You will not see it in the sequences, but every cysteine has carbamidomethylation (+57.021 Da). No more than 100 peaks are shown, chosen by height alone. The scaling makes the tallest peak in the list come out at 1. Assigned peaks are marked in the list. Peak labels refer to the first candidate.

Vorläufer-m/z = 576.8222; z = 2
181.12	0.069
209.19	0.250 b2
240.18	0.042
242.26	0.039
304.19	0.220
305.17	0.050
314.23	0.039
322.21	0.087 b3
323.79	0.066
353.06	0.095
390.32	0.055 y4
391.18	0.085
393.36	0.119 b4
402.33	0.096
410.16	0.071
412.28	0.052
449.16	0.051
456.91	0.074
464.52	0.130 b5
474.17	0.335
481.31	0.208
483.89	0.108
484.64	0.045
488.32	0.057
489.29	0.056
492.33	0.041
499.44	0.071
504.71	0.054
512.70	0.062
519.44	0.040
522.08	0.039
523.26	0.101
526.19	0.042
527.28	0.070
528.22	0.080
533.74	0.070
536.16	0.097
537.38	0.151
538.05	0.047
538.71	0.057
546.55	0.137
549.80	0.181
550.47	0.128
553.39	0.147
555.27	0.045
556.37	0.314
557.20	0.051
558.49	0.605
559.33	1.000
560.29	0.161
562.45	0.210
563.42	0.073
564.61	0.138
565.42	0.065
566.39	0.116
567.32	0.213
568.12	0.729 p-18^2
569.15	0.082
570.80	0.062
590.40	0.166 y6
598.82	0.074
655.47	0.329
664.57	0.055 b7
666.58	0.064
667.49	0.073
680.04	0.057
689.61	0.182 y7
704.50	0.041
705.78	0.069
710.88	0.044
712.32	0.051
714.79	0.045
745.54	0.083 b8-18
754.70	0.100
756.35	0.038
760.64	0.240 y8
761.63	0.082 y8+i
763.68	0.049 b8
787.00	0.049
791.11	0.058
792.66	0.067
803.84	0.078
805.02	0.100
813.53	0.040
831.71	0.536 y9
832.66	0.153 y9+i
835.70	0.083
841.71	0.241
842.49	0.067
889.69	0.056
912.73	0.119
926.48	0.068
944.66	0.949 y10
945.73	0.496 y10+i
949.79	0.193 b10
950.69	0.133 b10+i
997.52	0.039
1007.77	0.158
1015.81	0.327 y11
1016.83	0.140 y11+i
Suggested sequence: HALAAVTVAN[Deamidated]GK, probability 85%
Theoretical neutral mass: 1151.6299 Da
Explained intensity: 37%
Bonds covered: 9 of 11
Observed mass: 1151.630 Da
Stretches of unproven order: A9-N10, G11-K12

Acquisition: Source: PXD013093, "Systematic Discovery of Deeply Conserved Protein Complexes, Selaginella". Sample origin: Selaginella moellendorffii. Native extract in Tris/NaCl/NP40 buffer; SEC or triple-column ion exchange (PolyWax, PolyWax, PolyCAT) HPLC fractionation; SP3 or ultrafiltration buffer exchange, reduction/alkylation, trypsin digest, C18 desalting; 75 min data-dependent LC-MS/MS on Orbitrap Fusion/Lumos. Recorded for this sample: run type: fraction series; material: green tissue; extract: native protein extract, size exclusion chromatography; fraction: SEC fraction 33. The enzyme used for digestion was trypsin. Which instrument? Orbitrap Fusion Lumos. MS2 resolution: low (0.5 m/z tolerance).